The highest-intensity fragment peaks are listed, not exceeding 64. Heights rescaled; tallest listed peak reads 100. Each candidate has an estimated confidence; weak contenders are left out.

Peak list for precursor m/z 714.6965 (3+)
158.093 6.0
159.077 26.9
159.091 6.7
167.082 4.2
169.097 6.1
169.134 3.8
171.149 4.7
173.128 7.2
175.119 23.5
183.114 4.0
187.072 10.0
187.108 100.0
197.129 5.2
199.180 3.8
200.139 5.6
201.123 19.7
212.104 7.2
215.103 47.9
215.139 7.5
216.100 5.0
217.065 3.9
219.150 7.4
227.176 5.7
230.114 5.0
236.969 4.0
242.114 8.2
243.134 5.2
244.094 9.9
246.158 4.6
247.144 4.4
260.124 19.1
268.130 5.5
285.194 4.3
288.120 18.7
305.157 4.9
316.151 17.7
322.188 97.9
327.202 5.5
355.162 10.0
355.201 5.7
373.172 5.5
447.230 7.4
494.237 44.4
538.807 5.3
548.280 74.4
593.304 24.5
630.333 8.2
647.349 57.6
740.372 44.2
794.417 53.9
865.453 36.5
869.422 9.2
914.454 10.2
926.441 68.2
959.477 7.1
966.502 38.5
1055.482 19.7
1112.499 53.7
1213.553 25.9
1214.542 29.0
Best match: TGTLTQNIM[Oxidation]SLTAFVTSNAR
Chance of being right: 99%
Also possible: -
Mods: oxidation on M9
Chemical formula: C90H152N26O32S
Bonds covered: 10 of 19
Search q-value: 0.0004
Labelled peaks: {"158.09": "y1-NH3", "159.08": "b2", "175.12": "y1", "242.11": "b3-H2O", "246.16": "y2", "260.12": "b3", "355.20": "b4-H2O", "447.23": "y4", "548.28": "y5", "647.35": "y6", "794.42": "y7", "865.45": "y8", "966.50": "y9"}
Likely co-fragmented peptide: DVTGEGEFVGDFR (2+, m/z 714.32): b2 215.10, b3 316.15, y2 322.19, b4 373.17, y4 494.24, y5 593.30, y6 740.37, y7 869.42, y8 926.44, y9 1055.48, y10 1112.50, y11 1213.55

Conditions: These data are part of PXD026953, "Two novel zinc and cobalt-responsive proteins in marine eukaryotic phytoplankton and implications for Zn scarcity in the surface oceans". Conditions of this sample: organism: Thalassiosira pseudonana; strain: CCMP1335; material: whole cells; treatment: cobalt added (no zinc); time: log phase; medium: EDTA-buffered trace metal seawater medium. Proteolysis: trypsin. The mass spectrometer was Q Exactive.